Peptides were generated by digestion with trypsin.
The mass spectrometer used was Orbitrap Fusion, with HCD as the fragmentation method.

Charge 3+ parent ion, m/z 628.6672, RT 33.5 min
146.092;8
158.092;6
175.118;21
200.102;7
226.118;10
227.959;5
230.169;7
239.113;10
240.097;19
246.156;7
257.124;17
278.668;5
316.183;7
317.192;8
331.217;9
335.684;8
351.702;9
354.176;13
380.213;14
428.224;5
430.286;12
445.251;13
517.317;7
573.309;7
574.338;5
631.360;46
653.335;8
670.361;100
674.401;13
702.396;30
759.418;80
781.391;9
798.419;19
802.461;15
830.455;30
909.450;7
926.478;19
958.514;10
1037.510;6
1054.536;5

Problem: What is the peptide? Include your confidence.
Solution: [+229.1629]-TVSGGAGAQQQPQQAAR
Confidence: 0.99
Lower-ranked matches: none

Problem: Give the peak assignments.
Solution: {"y1+ +R": 175.118, "y2+ +A": 246.156, "y3+ +A": 317.192, "y4+ +Q": 445.251, "y5+ +Q": 573.309, "y6+ +P": 670.361, "y6++": 335.684, "y7+ +Q": 798.419, "y8+ +Q": 926.478, "y9+ +Q": 1054.536, "b1+ +[+229.1629]-T": 331.217, "b2+ +V": 430.286, "b3+ +S": 517.317, "b4+ +G": 574.338, "b5+ +G": 631.360, "b6+ +A": 702.396, "b7+ +G": 759.418, "b8+ +A": 830.455, "b9+ +Q": 958.514, "y1-NH3+": 158.092, "y4-NH3+": 428.224, "y6-NH3+": 653.335, "y7-NH3+": 781.391, "y8-NH3+": 909.450, "y9-NH3+": 1037.510, "a6+": 674.401, "a8+": 802.461, "int AQ": 200.102, "int QP": 226.118, "int QQ": 257.124, "int QQP": 354.176, "tag ion": 230.169}

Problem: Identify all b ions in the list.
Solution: b1, b2, b3, b4, b5, b6, b7, b8 and b9.

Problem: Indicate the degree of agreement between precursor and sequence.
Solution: -0.8 ppm, based on a calculated m/z of 628.6677.